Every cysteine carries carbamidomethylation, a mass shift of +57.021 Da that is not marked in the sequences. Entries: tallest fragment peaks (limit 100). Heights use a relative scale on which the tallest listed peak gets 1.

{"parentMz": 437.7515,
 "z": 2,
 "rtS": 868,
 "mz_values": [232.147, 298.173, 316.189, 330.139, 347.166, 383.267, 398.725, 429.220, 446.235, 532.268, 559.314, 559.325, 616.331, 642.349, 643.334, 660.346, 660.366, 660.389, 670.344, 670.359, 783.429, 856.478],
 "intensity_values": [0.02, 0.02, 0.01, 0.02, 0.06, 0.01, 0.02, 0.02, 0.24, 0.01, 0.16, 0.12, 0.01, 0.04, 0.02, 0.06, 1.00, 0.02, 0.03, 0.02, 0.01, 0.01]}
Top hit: TLTLVDGR [near certain]
Elemental formula: C37H67N11O13
Theoretical neutral mass: 873.4920 Da
Precursor mass error: -4.0 ppm
Matched intensity: 79%
Assigned peaks: 298.173 b3-H2O, 316.189 b3, 330.139 y3-NH3, 347.166 y3, 446.235 y4, 559.325 y5, 642.349 y6-H2O, 643.334 y6-NH3, 660.366 y6

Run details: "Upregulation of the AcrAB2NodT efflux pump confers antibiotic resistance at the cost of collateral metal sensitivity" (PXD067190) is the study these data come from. Source organism: Caulobacter vibrioides. Conditions of this sample: material: whole cells (total protein fraction). Enzymatic digestion was performed using trypsin. Spectrometer: timsTOF Pro.